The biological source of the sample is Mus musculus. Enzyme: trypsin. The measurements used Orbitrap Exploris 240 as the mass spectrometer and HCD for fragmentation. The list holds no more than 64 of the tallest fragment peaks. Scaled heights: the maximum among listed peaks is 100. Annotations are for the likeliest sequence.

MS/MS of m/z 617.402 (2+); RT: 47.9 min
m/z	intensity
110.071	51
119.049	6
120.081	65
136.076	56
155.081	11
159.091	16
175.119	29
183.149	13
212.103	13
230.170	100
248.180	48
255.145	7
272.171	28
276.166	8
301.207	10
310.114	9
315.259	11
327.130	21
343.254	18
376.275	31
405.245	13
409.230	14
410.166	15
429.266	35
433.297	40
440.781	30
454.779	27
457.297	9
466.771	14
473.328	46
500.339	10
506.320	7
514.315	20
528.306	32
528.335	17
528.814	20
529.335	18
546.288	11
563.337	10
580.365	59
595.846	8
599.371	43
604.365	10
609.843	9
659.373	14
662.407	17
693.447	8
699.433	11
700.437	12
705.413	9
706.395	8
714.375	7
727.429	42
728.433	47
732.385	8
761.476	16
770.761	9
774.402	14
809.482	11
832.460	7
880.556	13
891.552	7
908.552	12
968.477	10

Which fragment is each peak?
376.275 is y1 +K[TMT6plex], 473.328 is y2 +P, 891.552 is y6, 343.254 is b1 +[TMT6plex]-I, 506.320 is b2 +Y, 563.337 is b3 +G, 662.407 is b4 +V, 761.476 is b5 +V, 315.259 is a1, 136.076 is immonium Y, 230.170 is intact tag

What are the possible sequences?
- [TMT6plex]-IYGVVPK[TMT6plex] (high)
Likely co-fragmented peptide: [TMT6plex]-AQVAQPGGDTIFGK[TMT6plex], 3+, precursor 616.35. Ions: 429.266 is b2, 433.297 is y2, 528.335 is b3, 580.365 is y3, 599.371 is b4, 693.447 is y4, 727.429 is b5